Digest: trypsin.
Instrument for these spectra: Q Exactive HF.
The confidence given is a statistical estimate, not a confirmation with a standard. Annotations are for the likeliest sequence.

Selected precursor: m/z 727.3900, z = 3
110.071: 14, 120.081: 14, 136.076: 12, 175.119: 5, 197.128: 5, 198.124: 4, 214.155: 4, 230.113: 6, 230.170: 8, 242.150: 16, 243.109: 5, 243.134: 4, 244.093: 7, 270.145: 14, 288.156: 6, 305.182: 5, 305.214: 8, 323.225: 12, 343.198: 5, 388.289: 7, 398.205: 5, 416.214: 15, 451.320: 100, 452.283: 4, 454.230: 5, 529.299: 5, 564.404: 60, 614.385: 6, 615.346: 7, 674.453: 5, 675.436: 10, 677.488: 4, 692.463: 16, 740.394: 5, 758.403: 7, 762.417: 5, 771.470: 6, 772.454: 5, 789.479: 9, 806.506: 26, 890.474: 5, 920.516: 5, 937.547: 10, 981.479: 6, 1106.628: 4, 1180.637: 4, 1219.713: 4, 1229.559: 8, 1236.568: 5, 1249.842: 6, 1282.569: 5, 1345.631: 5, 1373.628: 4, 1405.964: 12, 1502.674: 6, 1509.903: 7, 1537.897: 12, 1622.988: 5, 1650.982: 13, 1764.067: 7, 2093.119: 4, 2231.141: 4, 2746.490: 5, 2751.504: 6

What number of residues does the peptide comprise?
Length: 17 residues.

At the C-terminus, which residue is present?
Lysine, written K.

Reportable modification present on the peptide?
Yes. To be listed: a TMTpro tag on K17.

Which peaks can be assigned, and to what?
451.32 → y1
564.40 → y2
692.46 → y3
806.51 → y4
937.55 → y5
1180.64 → y7
2093.12 → y16
288.16 → b3
416.21 → b4
529.30 → b5
758.40 → b8
674.45 → y3-H2O
675.44 → y3-NH3
789.48 → y4-NH3
920.52 → y5-NH3
270.15 → b3-H2O
398.21 → b4-H2O
740.39 → b8-H2O
214.16 → int(IQ-CO)
230.11 → int(TGA)
242.15 → int(IQ)
243.11 → int(NQ)
243.13 → int(LE)
244.09 → int(DQ)
343.20 → int(QIT)
305.21 → whole tag

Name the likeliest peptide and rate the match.
1. SSIQITGALEDQMNQLK[+304.2071] (firm)

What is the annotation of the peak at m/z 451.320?
The peak at m/z 451.320 is the ion y1, which here means the last residue (K), charge 1+.

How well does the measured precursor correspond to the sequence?
The calculated m/z equals 727.3899; accordingly, the error equals +0.1 ppm.